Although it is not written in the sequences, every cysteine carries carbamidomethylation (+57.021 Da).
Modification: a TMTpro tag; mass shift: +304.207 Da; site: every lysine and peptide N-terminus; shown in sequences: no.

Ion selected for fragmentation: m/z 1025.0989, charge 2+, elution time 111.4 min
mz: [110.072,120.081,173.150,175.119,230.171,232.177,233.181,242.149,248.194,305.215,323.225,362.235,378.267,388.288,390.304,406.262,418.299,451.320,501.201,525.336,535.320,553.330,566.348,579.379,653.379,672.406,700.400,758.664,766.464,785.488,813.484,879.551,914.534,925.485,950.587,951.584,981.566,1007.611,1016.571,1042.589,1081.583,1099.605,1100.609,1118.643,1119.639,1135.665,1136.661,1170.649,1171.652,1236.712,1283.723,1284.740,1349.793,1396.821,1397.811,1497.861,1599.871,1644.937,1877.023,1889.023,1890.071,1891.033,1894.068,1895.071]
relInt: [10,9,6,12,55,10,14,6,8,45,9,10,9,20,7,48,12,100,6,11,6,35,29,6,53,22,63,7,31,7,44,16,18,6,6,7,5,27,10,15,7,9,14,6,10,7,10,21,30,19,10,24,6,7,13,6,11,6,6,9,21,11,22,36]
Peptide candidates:
1. TFFLTQGALLSDK, 99%
Mods: only the fixed ones
Precursor mass error: +1.4 ppm
Matched intensity: 63%
Bond coverage: 12 of 12
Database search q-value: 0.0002
Protein's organism: Influenza A
Precursor neutral mass: 2048.183 Da
Residues the ladder does not order: none
Peak identities:
mz,ion
451.320,y1
700.400,b3
653.379,y3
406.262,b1
305.215,tag ion
813.484,b4
553.330,b2
766.464,y4
1171.652,b8 isotope
566.348,y2
1007.611,y7
672.406,a3
1170.649,b8
1236.712,y9
914.534,b5
879.551,y5
1042.589,b6
525.336,a2
1283.723,b9
1099.605,b7
120.081,immonium F
378.267,a1
785.488,a4
1396.821,b10
951.584,y6 isotope
1135.665,y8
535.320,b2-H2O
1349.793,y10
1118.643,y8-NH3
950.587,y6
242.149,internal-GAL

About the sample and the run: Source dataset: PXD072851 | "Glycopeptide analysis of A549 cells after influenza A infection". Recorded for this sample: organism: Homo sapiens; influenza A virus; strain: A549; material: cells; fraction: F14. The peptides result from digestion with trypsin. MS2 fragmentation method: HCD.